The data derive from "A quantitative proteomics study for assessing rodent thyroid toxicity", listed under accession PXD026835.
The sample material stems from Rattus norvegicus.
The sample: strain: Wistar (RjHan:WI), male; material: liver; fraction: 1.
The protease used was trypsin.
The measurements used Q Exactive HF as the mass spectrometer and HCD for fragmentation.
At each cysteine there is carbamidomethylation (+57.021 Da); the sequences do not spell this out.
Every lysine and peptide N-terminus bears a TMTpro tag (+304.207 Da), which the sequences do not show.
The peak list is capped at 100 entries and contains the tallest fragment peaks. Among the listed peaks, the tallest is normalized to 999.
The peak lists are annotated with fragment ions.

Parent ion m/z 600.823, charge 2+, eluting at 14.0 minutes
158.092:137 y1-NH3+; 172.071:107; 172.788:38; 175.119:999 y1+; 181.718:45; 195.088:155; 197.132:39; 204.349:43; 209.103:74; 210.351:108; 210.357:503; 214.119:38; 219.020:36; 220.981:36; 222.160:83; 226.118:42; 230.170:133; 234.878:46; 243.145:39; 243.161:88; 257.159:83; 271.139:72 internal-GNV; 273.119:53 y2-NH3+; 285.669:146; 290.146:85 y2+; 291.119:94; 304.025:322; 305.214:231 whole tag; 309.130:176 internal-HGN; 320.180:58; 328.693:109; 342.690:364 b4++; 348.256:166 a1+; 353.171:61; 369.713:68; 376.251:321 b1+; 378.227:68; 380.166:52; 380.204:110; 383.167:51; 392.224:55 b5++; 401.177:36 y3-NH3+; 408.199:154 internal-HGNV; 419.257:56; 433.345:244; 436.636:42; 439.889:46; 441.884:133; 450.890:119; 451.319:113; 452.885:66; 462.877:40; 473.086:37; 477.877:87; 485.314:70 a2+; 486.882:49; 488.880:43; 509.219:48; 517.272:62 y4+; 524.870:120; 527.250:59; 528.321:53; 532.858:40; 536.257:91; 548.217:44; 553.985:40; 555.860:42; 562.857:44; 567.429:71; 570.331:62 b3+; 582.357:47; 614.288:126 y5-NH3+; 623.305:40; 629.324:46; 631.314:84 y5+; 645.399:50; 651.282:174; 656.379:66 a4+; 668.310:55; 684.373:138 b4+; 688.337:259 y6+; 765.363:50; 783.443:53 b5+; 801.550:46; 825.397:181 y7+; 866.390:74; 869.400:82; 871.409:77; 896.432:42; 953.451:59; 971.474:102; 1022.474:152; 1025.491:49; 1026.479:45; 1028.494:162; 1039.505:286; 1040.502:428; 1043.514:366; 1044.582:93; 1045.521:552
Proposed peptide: AHGNVQDR
Reliability: 99%
Elemental formula: C43[13C]7H82N16[15N]2O16
Share of listed intensity explained: 34%
Bond coverage: 7 of 7
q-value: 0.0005
Protein: DNA damage-binding protein 1 (Ddb1, Q9ESW0)
Position in protein: 104-111
Taxon: Rattus norvegicus
Residues the ladder does not order: none